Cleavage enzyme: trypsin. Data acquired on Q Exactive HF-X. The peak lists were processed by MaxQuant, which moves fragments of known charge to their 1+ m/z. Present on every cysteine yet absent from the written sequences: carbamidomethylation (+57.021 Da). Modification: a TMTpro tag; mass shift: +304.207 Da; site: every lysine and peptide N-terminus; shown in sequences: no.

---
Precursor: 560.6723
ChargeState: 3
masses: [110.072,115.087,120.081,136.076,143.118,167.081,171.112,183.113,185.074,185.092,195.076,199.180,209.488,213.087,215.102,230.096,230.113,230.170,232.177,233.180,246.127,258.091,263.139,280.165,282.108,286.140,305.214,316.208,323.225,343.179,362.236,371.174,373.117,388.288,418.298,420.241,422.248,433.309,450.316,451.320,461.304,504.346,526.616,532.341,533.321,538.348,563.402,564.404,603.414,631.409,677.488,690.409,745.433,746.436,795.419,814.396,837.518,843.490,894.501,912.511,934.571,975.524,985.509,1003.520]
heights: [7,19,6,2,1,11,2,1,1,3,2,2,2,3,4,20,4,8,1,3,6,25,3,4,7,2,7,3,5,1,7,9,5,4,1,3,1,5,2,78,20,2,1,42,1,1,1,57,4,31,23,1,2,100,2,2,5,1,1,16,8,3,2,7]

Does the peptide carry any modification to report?
Modifications to report: none.

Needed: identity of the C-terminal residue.
Lysine (K)

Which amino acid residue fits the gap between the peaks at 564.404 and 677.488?
A difference of 113.084 is observed; it matches leucine or isoleucine (L/I), residue mass 113.084.

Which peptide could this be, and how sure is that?
GVAVDPCLIK
How sure: 99%
Close rivals: none found

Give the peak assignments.
451.320 is y1 | 564.404 is y2 | 677.488 is y3 | 837.518 is y4 | 934.571 is y5 | 362.236 is b1 | 461.304 is b2 | 532.341 is b3 | 631.409 is b4 | 746.436 is b5 | 843.490 is b6 | 1003.520 is b7 | 985.509 is b7-H2O | 433.309 is a2 | 504.346 is a3 | 603.414 is a4 | 975.524 is a7 | 143.118 is internal VA-CO | 171.112 is internal VA | 185.092 is internal DP-CO | 213.087 is internal DP | 215.102 is internal VD | 230.096 is internal PC-CO | 258.091 is internal PC | 286.140 is internal AVD | 371.174 is internal PCL | 373.117 is internal DPC | 305.214 is intact tag

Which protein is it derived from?
Dynamin-like GTPase OPA1, mitochondrial (OPA1, A0A9F5N2A1), residues 649 to 658.